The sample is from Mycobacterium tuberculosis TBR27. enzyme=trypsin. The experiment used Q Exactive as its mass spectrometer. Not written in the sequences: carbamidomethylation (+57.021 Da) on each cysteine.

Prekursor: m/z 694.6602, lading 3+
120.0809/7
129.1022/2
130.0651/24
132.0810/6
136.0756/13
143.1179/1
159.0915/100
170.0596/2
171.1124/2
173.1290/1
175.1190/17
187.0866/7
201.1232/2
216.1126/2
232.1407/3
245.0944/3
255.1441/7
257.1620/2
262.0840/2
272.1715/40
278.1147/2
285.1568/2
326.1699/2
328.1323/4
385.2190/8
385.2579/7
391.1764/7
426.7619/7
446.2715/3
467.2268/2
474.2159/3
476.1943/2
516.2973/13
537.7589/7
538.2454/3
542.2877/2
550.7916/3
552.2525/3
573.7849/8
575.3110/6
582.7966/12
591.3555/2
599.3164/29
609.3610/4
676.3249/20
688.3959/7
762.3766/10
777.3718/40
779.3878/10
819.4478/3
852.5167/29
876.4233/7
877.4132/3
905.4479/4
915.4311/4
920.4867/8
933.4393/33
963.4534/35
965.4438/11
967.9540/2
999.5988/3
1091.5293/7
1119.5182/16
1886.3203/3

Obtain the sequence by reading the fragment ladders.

Precursor m/z 694.6602 at 3+ works out to 2080.959 Da neutral mass.

y series (read from the C-terminus; start 19.018, water plus a proton):
y1 175.1190: +156.1012 = R
y2 272.1715: +97.0525 = P
y3 385.2579: +113.0864 = L/I
y4 516.2973: +131.0394 = M
y5 676.3249: +160.0276 = C(+57.02)
y6 777.3718: +101.0469 = T
y7 963.4534: +186.0816 = W
MH+ - last y ion: 1118.51 = unidentified residues

Beginning at a proton (1.007), read the b ions from the N-terminus:
b(n) 385.2190: +384.2117 = unidentified residues
b(n) 599.3164: +214.0974 = a mass that would fit D + V
b(n) 762.3766: +163.0602 = Y
b(n) 876.4233: +114.0467 = N
b(n) 933.4393: +57.0160 = G
b(n) 1119.5182: +186.0789 = W

The steps fix [384.2117 Da][214.0974 Da]YNGWWTCMLPR, where a mass stands for residues that they leave open. Leu and Ile weigh the same, so both are written L.

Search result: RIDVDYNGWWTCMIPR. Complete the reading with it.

The gap of 384.2117 is RID, calculated 384.212.
The gap of 214.0974 is VD, calculated 214.095.
Peptide mass: 2080.961 Da (calculated).

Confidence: 99%
Ion assignments:
136.0756  imm(Y)
159.0915  imm(W)
175.1190  y1
255.1441  y2-NH3
262.0840  int. TC
272.1715  y2
278.1147  int. YN
385.2190  b3
385.2579  y3
467.2268  b8^2
474.2159  int. WWT
516.2973  y4
599.3164  b5
676.3249  y5
762.3766  b6
777.3718  y6
876.4233  b7
877.4132  b7 13C
905.4479  a8
915.4311  b8-H2O
933.4393  b8
963.4534  y7
1091.5293  a9
1119.5182  b9